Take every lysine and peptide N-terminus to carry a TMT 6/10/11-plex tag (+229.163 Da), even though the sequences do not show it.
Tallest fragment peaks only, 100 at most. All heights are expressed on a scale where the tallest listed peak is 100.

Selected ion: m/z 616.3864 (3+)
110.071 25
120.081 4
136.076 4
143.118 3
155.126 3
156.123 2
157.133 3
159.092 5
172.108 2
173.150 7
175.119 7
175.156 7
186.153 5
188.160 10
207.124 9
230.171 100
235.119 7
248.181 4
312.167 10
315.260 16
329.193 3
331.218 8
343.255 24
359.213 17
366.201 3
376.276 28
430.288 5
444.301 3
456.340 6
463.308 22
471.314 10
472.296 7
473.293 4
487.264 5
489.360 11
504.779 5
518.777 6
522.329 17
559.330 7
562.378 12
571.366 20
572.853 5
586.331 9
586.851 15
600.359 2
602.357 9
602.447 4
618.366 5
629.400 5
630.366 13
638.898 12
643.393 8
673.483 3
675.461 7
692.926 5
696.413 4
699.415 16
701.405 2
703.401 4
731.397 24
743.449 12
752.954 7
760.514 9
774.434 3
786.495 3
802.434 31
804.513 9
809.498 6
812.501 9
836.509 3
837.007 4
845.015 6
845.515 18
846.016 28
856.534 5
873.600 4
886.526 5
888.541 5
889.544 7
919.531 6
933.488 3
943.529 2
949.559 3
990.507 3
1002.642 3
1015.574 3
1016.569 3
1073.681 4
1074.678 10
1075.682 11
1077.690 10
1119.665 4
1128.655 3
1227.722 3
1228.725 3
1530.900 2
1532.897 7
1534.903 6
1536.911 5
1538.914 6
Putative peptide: LLDKDELVSK - high
Mods: only the fixed ones
Molecular formula: C75[13C]12H150N15[15N]3O24
Calculated mass: 1846.1384 Da
Matched intensity: 36%
Bond coverage: 9 of 9
Source protein: tRNA (guanosine(18)-2'-O)-methyltransferase TARBP1 (TARBP1, Q13395)
Position in protein: 1145-1154
Measured neutral mass: 1846.137 Da
Residues whose order the peaks leave open: none
Peak assignments: [(376.276, "y1"), (463.308, "y2"), (562.378, "y3"), (675.461, "y4"), (919.531, "y6"), (638.898, "y7^2"), (696.413, "y8^2"), (752.954, "y9^2"), (343.255, "b1"), (456.340, "b2"), (571.366, "b3"), (522.329, "b5^2"), (586.851, "b6^2"), (643.393, "b7^2"), (692.926, "b8^2"), (786.495, "y5-18"), (315.260, "a1"), (701.405, "internal LDKD"), (230.171, "intact tag")]
Probable second peptide in the scan: LQMEAPHIIVGTPGR (3+, m/z 616.68): y1 175.119, y3 329.193, b2 471.314, y5 487.264, y6 586.331, b3 602.357, y7 699.415, b4 731.397, b5 802.434, y8 812.501, y9 949.559

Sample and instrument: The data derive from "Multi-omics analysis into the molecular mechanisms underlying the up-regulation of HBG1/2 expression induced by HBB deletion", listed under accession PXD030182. The sample under study is from Homo sapiens. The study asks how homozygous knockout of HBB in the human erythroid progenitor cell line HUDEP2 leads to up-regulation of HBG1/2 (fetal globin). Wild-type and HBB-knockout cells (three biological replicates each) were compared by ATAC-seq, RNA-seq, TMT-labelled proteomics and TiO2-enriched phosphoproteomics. Recorded for this sample: strain: HUDEP2; material: cells; mixed conditions: wild type and HBB knockout. The digesting enzyme was trypsin. The instrument was LTQ Orbitrap, and the fragmentation method was HCD.